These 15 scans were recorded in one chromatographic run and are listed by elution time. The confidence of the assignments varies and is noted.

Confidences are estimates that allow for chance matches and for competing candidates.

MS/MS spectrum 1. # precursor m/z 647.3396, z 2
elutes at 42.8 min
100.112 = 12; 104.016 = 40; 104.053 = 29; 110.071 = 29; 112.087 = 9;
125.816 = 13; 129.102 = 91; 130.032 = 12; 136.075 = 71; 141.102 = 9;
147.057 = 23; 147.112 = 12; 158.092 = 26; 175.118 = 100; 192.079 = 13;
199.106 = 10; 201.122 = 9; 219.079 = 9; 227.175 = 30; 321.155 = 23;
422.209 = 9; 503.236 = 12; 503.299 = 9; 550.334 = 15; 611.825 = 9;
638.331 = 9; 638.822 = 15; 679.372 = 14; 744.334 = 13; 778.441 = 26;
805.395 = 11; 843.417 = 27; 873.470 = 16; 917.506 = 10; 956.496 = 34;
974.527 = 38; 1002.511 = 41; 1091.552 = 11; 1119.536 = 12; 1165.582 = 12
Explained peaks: 175.118: y1; 550.334: y4; 679.372: y5; 778.441: y6; 744.334: b6; 843.417: b7; 422.209: b7 2+; 956.496: b8; 158.092: y1-NH3; 321.155: y2-NH3; 917.506: y7-NH3; 974.527: y8-NH3; 147.057: a1; 638.331: parent-H2O 2+; 638.822: parent-NH3 2+; 112.087: Imm-R-NH3; 136.075: Imm-Y
Best hit: C[+71.0371]QGRVEVLYR
How sure: moderate, 70%
Could also be: other (very weak, 30%)
Observed mass: 1292.665 Da

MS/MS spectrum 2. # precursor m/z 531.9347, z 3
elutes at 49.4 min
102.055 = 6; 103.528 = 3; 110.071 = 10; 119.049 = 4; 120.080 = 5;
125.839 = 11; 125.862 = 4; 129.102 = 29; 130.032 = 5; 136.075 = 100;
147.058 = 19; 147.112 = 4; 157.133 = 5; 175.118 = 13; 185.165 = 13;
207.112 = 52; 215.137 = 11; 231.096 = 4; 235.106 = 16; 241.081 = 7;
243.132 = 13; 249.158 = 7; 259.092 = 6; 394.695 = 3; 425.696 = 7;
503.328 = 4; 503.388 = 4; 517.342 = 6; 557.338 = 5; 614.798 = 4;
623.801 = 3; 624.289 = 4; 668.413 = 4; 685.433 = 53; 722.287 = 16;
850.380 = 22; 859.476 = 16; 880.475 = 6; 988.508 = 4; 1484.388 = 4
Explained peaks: 147.112: y1; 517.342: y4; 685.433: y6; 859.476: y7; 988.508: y8; 623.801: y10 2+; 235.106: b2; 129.102: y1-H2O; 614.798: y10-H2O 2+; 207.112: a2; 215.137: TL internal; 231.096: EE-CO internal; 241.081: EE-H2O internal; 243.132: LE internal; 259.092: EE internal; 102.055: Imm-E; 136.075: Imm-Y
Best hit: AYLEEEC[+71.0371]PATLRK
How sure: strong, 90%
Could also be: -
Bonds covered: 7 of 12; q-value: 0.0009; Organism: Homo sapiens; Observed mass: 1592.782 Da

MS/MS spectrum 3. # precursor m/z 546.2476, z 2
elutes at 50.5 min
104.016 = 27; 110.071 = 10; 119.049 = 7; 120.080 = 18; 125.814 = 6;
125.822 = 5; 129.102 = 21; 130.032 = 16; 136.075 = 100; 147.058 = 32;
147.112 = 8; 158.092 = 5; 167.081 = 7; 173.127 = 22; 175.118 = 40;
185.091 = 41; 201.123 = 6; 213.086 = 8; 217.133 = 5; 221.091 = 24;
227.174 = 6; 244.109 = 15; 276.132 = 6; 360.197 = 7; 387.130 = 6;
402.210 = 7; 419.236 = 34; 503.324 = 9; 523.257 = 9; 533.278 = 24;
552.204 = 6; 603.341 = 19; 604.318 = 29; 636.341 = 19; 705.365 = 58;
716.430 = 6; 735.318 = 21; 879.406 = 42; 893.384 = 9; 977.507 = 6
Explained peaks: 175.118: y1; 419.236: y3; 533.278: y4; 604.318: y5; 705.365: y6; 879.406: y7; 213.086: b2; 387.130: b3; 158.092: y1-NH3; 402.210: y3-NH3; 185.091: a2; 120.080: Imm-F
Best hit: DPC[+71.0371]TANPFR
How sure: strong, 90%
Could also be: -
Bonds covered: 6 of 8; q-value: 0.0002; Observed mass: 1090.481 Da

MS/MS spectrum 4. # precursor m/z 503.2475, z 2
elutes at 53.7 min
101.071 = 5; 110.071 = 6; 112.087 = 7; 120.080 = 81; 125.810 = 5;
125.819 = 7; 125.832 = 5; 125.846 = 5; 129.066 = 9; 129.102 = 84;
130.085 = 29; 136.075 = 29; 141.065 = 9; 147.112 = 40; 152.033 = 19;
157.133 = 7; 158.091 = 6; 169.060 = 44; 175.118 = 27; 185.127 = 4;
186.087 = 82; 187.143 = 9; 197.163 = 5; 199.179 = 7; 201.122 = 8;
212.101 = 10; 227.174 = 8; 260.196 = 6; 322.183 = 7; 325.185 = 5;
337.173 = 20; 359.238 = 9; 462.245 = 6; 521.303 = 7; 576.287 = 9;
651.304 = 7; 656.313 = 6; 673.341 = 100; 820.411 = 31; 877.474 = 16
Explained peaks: 175.118: y1; 462.245: y3; 576.287: y4; 673.341: y5; 337.173: y5 2+; 820.411: y6; 186.087: b2; 656.313: y5-NH3; 169.060: b2-NH3; 158.091: a2; 212.101: PN internal; 325.185: PNL internal; 101.071: Imm-Q; 112.087: Imm-R-NH3; 120.080: Imm-F
Best hit: GQFPNLC[+71.0371]R
How sure: moderate, 75%
Could also be: other (very weak, 25%)
Observed mass: 1004.480 Da

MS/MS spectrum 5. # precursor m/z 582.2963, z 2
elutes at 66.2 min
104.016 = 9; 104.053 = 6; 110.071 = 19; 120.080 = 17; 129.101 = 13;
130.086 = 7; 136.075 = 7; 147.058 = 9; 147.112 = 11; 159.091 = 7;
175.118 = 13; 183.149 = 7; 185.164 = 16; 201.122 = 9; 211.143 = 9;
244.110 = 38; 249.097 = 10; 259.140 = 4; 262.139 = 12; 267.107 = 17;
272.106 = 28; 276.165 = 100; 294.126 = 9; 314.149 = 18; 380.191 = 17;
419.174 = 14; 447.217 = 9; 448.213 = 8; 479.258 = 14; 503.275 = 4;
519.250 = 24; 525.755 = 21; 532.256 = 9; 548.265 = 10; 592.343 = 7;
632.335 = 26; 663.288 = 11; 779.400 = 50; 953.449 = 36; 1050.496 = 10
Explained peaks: 175.118: y1; 276.165: y2; 448.213: y4; 519.250: y5; 632.335: y6; 779.400: y7; 953.449: y8; 1050.496: y9; 525.755: y9 2+; 211.143: b2; 532.256: b4; 259.140: y2-NH3; 183.149: a2; 244.110: PC[+71.0371]-CO internal; 272.106: PC[+71.0371] internal; 419.174: PC[+71.0371]F internal; 120.080: Imm-F
Best hit: IPC[+71.0371]FLAGDTR
How sure: moderate, 75%
Could also be: other (very weak, 25%)
Observed mass: 1162.578 Da

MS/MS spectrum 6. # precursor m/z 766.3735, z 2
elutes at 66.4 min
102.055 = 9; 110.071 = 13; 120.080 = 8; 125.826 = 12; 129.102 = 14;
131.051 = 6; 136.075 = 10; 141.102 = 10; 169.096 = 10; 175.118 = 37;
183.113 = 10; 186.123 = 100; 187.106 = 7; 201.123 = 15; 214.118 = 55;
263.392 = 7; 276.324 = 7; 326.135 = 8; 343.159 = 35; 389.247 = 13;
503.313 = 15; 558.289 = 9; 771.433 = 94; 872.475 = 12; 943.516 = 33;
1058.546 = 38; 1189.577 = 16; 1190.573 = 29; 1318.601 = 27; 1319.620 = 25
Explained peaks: 175.118: y1; 389.247: y3; 771.433: y7; 872.475: y8; 943.516: y9; 1058.546: y10; 1189.577: y11; 214.118: b2; 343.159: b3; 326.135: b3-NH3; 186.123: a2; 102.055: Imm-E
Best hit: NVEMDATPGIDLTR
How sure: very strong, 99%
Could also be: -
Bonds covered: 8 of 13; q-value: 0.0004; Organism: Homo sapiens; Observed mass: 1530.732 Da; Peptide ends: one end was not made by the enzyme

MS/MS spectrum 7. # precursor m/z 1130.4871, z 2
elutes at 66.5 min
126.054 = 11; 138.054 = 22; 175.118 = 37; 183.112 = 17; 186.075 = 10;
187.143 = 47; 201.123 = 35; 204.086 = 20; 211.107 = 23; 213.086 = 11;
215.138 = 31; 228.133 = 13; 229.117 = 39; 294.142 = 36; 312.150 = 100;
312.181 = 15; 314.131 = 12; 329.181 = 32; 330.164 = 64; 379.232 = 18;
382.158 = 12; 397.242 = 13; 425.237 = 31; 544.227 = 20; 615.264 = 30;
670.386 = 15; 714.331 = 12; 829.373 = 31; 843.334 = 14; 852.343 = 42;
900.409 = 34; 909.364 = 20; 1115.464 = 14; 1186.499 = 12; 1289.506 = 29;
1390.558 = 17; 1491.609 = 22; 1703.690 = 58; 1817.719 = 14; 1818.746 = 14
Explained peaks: no ion series assigned
Best hit: not identified
Observed mass: 2258.960 Da

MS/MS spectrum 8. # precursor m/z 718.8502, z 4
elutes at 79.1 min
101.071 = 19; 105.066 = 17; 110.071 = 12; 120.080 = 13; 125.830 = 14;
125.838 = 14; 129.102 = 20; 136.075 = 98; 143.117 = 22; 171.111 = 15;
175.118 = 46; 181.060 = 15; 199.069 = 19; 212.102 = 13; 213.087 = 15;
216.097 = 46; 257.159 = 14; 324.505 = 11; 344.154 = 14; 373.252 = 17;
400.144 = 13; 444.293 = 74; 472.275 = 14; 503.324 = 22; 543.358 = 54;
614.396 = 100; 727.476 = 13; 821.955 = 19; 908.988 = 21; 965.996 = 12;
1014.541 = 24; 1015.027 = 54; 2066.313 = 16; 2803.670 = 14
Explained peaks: 175.118: y1; 373.252: y3; 444.293: y4; 543.358: y5; 614.396: y6; 727.476: y7; 821.955: y15 2+; 908.988: y16 2+; 965.996: y17 2+; 1014.541: y18 2+; 216.097: b2; 344.154: b3; 257.159: y2-NH3; 199.069: b2-NH3; 143.117: AV-CO internal; 171.111: AV internal; 212.102: PN internal; 213.087: DP internal; 101.071: Imm-Q; 136.075: Imm-Y
Best hit: SQQSSDPDPNC[+71.0371]VDRPVEGYLAVAVVR
How sure: weak, 40%
Could also be: other (weak, 60%)
Observed mass: 2871.372 Da

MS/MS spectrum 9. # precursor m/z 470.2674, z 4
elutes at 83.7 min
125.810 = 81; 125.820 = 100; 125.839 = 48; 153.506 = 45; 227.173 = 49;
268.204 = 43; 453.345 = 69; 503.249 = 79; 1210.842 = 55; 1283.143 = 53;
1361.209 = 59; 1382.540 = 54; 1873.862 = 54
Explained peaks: no ion series assigned
Best hit: unassigned
Observed mass: 1877.040 Da

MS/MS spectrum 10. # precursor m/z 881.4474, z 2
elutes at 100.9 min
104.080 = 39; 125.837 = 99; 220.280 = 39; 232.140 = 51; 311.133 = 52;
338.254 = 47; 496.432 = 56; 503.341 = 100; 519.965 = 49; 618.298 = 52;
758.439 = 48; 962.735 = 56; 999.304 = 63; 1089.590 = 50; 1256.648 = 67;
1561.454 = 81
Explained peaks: 232.140: y2; 758.439: y7; 1089.590: y10
Best hit: LGNGVQCLAM[+15.9949]GWGLLGR picked at isotope +1
How sure: weak, 60%
Could also be: other (weak, 40%)
Observed mass: 1760.880 Da (M+1 peak)

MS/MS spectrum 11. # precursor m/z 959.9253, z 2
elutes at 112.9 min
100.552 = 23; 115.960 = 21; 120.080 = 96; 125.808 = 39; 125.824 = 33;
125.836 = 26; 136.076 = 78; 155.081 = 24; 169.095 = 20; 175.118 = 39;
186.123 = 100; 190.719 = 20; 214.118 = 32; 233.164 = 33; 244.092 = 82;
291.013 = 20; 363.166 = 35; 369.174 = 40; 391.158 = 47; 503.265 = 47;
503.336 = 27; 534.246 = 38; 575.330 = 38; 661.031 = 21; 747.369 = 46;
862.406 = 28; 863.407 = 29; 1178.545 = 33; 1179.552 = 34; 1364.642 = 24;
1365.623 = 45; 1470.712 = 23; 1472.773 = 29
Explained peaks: 175.118: y1; 575.330: y4; 747.369: y6; 862.406: y7; 1179.552: y10; 1365.623: y11; 244.092: b3; 391.158: b4; 363.166: a4; 120.080: Imm-F; 136.076: Imm-Y; 863.407: y7 isotope
Best hit: DAGFYWCLTN[+0.9840]GDTLWR
How sure: very strong, 99%
Could also be: -
Bonds covered: 8 of 15; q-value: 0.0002; Organism: Homo sapiens; Observed mass: 1917.836 Da

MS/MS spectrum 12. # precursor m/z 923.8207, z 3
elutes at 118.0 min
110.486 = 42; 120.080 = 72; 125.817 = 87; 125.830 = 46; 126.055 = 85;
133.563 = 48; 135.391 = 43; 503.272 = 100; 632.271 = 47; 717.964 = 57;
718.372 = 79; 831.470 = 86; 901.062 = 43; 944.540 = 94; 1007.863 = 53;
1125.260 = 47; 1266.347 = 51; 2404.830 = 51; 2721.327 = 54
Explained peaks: no ion series assigned
Best hit: unknown
Observed mass: 2768.440 Da

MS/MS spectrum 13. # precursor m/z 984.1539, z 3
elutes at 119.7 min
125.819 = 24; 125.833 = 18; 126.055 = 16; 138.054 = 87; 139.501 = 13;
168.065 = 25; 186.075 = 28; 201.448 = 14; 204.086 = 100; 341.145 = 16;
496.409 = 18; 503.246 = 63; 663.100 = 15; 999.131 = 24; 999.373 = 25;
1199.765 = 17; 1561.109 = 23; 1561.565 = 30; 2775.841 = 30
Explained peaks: no ion series assigned
Best hit: no confident match
Observed mass: 2949.440 Da

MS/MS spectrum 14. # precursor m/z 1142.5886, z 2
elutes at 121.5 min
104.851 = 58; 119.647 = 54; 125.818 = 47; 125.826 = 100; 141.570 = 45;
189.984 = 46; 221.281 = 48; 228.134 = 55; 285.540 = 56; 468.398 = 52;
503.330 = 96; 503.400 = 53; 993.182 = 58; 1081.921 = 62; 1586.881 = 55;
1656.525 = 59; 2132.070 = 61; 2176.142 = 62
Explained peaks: 503.330: y4; 228.134: b2
Best hit: LNSEQSQALQHQQETGRSLK picked at isotope +2
How sure: weak, 55%
Could also be: other (weak, 45%)
Observed mass: 2283.163 Da (M+2 peak)

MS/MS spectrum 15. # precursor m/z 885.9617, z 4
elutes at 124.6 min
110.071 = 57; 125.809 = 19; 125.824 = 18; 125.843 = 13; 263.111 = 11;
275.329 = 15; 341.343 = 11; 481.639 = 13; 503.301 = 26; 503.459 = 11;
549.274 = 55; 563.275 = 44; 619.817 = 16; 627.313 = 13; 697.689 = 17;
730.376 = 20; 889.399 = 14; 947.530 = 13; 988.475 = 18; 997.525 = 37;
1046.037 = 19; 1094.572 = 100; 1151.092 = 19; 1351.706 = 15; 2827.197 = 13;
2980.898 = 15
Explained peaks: 1351.706: y10; 1094.572: b9; 110.071: Imm-H
Best hit: FHRPVSEQIVSFYRVNEVQRFEYSRPIR picked at isotope +2
How sure: very weak, 35%
Could also be: FHRPVSEQIVSFYRVN[+0.9840]EVQRFEYSRPIR picked at isotope +1 (very weak, 20%); FHRPVSEQIVSFYRVNEVQ[+0.9840]RFEYSRPIR picked at isotope +1 (very weak, 5%); other (weak, 40%)
The 1 Da shift has two readings: isotope or deamidation.
Observed mass: 3539.818 Da (M+2 peak)

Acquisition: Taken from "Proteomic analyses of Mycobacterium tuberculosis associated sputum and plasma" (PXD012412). Species in the dataset: Mycobacterium tuberculosis and Homo sapiens. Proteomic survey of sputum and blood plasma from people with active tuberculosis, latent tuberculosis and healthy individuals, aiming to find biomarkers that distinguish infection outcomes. Recorded for this sample: extract: FASP tryptic digest. Proteolysis: trypsin. MS instrument: Q Exactive | fragmentation: HCD.